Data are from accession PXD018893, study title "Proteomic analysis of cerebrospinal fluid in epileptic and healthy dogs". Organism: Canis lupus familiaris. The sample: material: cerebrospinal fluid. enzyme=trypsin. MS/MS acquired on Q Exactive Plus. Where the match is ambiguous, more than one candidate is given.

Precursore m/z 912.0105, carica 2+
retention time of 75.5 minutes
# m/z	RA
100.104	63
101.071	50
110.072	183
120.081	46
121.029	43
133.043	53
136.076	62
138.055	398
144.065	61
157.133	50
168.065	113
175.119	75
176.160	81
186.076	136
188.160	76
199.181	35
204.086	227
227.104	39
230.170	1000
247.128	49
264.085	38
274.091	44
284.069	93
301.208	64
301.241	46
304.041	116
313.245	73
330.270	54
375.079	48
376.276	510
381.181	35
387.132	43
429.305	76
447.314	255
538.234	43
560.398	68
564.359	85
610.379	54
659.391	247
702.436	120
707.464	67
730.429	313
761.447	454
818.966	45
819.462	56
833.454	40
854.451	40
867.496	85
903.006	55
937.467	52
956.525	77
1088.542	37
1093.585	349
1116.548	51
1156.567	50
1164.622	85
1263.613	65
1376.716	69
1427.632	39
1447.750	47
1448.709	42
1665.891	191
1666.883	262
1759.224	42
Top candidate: SVDK[TMT6plex]APEC[Carbamidomethyl]FLAK[TMT6plex] (99%)
PTMs: a TMT 6/10/11-plex tag on K4, carbamidomethylation on C8 and a TMT 6/10/11-plex tag on K12
Monoisotopic mass: 1822.0065 Da
Intensity explained: 56%
Precursor neutral mass: 1822.006 Da
Fragment ions: {"376.276": "y1 +K[TMT6plex]", "447.314": "y2 +A", "560.398": "y3 +L", "707.464": "y4 +F", "867.496": "y5 +C[Carbamidomethyl]", "1093.585": "y7 +PE", "1164.622": "y8 +A", "761.447": "y9²⁺ +K[TMT6plex]", "818.966": "y10²⁺ +D", "659.391": "b4", "730.429": "b5 +A", "956.525": "b7 +PE", "1116.548": "b8 +C[Carbamidomethyl]", "1263.613": "b9 +F", "1376.716": "b10 +L", "1447.750": "b11 +A", "429.305": "y2-H2O", "702.436": "a5", "903.006": "precursor-H2O²⁺", "387.132": "int PEC[Carbamidomethyl]", "120.081": "imm(F)", "133.043": "imm(C(cam))", "230.170": "tag ion", "819.462": "y10²⁺ M+1"}